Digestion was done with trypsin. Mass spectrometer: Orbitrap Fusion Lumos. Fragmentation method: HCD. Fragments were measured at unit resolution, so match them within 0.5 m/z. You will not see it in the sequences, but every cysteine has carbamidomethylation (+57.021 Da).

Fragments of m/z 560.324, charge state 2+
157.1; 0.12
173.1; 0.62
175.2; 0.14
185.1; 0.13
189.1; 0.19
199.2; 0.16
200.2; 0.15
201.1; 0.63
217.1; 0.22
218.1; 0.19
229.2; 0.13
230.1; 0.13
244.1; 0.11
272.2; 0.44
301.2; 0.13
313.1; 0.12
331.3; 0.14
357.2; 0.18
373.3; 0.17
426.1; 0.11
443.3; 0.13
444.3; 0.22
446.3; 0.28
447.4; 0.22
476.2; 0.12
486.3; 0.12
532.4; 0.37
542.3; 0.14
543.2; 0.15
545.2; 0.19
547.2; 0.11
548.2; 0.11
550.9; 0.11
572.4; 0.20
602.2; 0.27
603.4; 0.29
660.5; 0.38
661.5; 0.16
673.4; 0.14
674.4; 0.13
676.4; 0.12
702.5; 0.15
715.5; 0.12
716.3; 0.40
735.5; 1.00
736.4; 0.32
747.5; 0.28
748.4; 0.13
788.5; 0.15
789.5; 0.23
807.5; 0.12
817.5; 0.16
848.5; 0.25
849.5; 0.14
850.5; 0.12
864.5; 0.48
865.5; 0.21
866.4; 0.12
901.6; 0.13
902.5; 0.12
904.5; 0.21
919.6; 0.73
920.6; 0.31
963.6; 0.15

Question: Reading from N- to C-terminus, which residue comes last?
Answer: K = lysine.

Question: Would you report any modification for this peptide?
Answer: None to report.

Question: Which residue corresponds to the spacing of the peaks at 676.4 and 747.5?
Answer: The difference is 71.1, which corresponds to alanine (A), residue mass 71.0.

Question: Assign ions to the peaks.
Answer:
- 173.1: a2
- 201.1: b2
- 244.1: a3
- 272.2: b3
- 357.2: a4
- 373.3: y3
- 444.3: y4
- 572.4: y5
- 676.4: b6
- 735.5: y6
- 736.4: y6 M+1
- 747.5: b7
- 748.4: b7 M+1
- 848.5: y7
- 849.5: y7 M+1
- 919.6: y8
- 920.6: y8 M+1

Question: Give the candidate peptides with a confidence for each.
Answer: AEAIYQALLK (99%)